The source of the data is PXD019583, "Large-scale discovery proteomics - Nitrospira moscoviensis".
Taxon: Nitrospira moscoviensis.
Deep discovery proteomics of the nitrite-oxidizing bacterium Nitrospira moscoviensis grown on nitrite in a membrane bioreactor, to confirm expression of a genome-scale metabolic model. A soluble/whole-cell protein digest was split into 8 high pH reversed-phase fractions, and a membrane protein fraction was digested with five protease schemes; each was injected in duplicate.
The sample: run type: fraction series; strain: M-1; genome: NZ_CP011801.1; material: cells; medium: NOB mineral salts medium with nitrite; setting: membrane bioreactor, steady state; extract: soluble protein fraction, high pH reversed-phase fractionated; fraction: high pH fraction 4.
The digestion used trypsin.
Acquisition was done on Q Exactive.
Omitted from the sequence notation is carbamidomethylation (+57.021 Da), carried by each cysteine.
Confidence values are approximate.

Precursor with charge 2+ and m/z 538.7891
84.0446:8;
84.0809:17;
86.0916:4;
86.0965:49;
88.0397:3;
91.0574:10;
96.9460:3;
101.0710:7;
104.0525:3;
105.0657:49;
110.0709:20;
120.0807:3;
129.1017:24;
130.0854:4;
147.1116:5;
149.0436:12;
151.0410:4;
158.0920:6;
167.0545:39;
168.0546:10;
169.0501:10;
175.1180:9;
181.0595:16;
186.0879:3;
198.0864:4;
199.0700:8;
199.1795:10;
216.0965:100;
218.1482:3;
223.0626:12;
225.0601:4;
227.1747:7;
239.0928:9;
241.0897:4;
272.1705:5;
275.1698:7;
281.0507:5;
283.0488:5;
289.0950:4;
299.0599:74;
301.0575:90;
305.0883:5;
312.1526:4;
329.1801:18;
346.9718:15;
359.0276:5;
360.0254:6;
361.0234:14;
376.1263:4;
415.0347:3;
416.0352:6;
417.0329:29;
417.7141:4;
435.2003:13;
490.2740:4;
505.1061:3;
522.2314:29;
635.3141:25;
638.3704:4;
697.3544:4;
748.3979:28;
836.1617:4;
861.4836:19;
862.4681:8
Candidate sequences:
* SQILISCGAK | 99%
Modifications: only the fixed ones; Bond coverage: 8 of 9; Protein: Aminotransferase (aspC, A0A0K2GBZ8); Protein's organism: Nitrospira moscoviensis; Neutral mass: 1075.564 Da; Residues the ladder does not order: S1-Q2
Labelled peaks: 84.0446 is Imm-Q-NH3, 84.0809 is Imm-K-NH3, 86.0965 is Imm-L/I, 101.0710 is Imm-Q, 129.1017 is y1-H2O, 130.0854 is y1-NH3, 147.1116 is y1, 198.0864 is b2-H2O, 199.0700 is b2-NH3, 216.0965 is b2, 218.1482 is y2, 275.1698 is y3, 289.0950 is internal-CGA, 305.0883 is internal-SCG, 312.1526 is b3-NH3, 329.1801 is b3, 376.1263 is internal-SCGA, 435.2003 is y4, 522.2314 is y5, 635.3141 is y6, 748.3979 is y7, 861.4836 is y8